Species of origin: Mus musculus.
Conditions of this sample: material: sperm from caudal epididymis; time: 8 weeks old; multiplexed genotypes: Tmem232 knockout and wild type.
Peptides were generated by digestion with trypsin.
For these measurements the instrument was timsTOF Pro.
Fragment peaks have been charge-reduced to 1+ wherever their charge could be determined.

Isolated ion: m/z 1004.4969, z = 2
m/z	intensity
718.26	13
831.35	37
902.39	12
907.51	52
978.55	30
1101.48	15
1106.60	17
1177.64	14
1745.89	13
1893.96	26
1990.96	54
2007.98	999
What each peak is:
907.51	y8
978.55	y9
1106.60	y10
1177.64	y11
1745.89	y16
718.26	b6
831.35	b7
902.39	b8
1101.48	b10
2007.98	prec
Proposed peptides:
1) DFASC[+57.0215]HLAQAPNHVVVSR | 0.90
Elemental formula: C86H134N28O26S
Theoretical neutral mass: 2006.9745 Da
Error: +2.4 ppm
Explained intensity: 94%
Bonds covered: 6 of 17
Neutral mass: 2006.979 Da